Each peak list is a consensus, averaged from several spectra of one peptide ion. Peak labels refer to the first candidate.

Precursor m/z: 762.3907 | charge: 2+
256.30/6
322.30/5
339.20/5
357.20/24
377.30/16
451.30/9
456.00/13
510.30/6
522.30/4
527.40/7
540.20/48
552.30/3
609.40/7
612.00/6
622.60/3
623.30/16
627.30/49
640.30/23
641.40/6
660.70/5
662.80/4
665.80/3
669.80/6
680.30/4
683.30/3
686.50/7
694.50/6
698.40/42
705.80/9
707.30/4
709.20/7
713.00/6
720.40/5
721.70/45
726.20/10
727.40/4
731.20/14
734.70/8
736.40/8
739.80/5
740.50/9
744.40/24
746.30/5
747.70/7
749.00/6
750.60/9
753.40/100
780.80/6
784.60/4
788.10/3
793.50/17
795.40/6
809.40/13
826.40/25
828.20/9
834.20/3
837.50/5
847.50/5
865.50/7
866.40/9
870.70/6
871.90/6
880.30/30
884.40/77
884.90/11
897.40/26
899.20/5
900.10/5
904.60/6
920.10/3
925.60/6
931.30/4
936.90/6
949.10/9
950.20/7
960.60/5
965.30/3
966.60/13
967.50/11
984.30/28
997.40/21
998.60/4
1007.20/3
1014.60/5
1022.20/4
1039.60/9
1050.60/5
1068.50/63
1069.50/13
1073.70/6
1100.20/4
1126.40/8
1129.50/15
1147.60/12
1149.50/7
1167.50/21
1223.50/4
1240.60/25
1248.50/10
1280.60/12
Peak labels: y3 +TEK = 377.30; y4 +Y = 540.20; y5 +S = 627.30; y6 +A = 698.40; y7 +W = 884.40; y8 +L = 997.40; y9 +A = 1068.50; y10 +V = 1167.50; y11 +L = 1280.60; y12(2+) +E = 705.80; b3 +NEL = 357.20; b6 +VAL = 640.30; b7 +W = 826.40; b8 +A = 897.40; b10 +SY = 1147.60; b11 +T = 1248.50; y4-H2O = 522.30; y6-H2O = 680.30; y7-H2O = 866.40; y10-H2O = 1149.50; b3-H2O = 339.20; b5-NH3 = 510.30; b6-NH3 = 623.30; b7-NH3 = 809.40; b10-H2O = 1129.50; precursor-H2O(2+) = 753.40; b6+i = 641.40; y8+i = 998.60; y9+i = 1069.50
Suggested sequence: NELVALWASYTEK (confidence 99%)
Mods: none
Formula: C70H106N16O22
Cleavages seen: 11 of 12
Protein's organism: Schizosaccharomyces pombe
Residues whose order the peaks leave open: E12-K13

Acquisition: The sample comes from Schizosaccharomyces pombe. The data were collected using CID fragmentation. Expect fragment mass errors of up to 0.5 m/z.